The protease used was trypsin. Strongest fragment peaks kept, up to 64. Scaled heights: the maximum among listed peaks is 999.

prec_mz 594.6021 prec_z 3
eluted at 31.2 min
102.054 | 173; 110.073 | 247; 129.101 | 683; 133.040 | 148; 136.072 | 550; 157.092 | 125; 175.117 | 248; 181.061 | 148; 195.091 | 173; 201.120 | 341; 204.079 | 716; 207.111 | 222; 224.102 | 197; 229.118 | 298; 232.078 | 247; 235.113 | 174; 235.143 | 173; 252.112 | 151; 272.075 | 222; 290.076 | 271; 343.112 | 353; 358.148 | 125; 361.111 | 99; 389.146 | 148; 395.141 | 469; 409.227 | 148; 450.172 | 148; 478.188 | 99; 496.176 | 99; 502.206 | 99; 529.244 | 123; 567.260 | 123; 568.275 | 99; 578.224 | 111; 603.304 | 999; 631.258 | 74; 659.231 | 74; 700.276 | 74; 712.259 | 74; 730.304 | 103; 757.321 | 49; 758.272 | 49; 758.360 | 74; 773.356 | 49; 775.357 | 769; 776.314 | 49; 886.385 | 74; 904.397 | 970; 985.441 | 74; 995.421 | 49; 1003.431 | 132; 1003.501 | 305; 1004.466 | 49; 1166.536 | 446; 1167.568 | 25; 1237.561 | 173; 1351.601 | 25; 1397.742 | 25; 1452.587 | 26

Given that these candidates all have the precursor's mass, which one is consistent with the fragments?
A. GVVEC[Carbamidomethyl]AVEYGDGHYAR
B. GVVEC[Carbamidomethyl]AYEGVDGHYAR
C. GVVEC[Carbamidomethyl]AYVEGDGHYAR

C
The number of matched b and y ions is 7 for A, 7 for B and 9 for C.

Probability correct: 99%
Peaks accounted for: 175.12 y1; 409.23 y3; 603.30 y5; 775.36 y7; 904.40 y8; 1003.43 y9; 1166.54 y10; 1237.56 y11; 157.09 b2; 529.24 y4-NH3; 757.32 y7-H2O; 886.39 y8-H2O; 985.44 y9-H2O; 129.10 a2; 195.09 GH internal; 204.08 C[Carbamidomethyl]A-CO internal; 207.11 AY-CO internal; 229.12 VE internal; 232.08 C[Carbamidomethyl]A internal; 235.11 AY internal; 358.15 GHY internal; 389.15 VEC[Carbamidomethyl] internal; 395.14 C[Carbamidomethyl]AY internal; 102.05 imm. E; 110.07 imm. H